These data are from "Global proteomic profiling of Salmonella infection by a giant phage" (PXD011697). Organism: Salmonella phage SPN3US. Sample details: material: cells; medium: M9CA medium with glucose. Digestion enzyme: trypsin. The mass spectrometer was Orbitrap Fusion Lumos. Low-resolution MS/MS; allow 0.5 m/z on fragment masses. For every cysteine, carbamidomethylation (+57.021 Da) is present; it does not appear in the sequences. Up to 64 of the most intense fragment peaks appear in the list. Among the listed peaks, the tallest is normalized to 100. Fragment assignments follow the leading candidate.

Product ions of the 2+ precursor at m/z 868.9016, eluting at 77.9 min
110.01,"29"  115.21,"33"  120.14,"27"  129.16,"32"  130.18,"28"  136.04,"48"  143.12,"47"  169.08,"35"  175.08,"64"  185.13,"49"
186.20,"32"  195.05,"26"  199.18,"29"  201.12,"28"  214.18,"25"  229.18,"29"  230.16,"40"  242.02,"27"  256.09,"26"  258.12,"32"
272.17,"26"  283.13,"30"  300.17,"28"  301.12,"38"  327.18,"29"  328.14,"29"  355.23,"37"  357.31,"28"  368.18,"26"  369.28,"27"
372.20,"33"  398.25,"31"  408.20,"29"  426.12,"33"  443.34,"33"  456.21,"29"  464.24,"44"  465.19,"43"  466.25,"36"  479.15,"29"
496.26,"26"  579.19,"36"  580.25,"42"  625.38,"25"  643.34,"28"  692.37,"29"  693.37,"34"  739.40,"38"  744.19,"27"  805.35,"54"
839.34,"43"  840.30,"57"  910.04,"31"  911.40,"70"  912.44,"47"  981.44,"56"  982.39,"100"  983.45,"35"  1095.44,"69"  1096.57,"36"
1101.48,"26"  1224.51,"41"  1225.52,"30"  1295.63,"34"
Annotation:
* 175.08 = y(1)
* 464.24 = y(3)
* 579.19 = y(4)
* 692.37 = y(5)
* 839.34 = y(6)
* 981.44 = y(8)
* 143.12 = b(2)
* 214.18 = b(3)
* 328.14 = b(4)
* 643.34 = b(7)
* 426.12 = b(5)-NH3
* 496.26 = b(6)-H2O
* 625.38 = b(7)-H2O
* 115.21 = a(2)
* 300.17 = a(4)
* 120.14 = Imm-F
First choice: AAANN(deam)AELAAFIDECR
Certainty: moderate
Competing matches: AAAN(deam)NAELAAFIDECR, very weak
The site of the modification is ambiguous.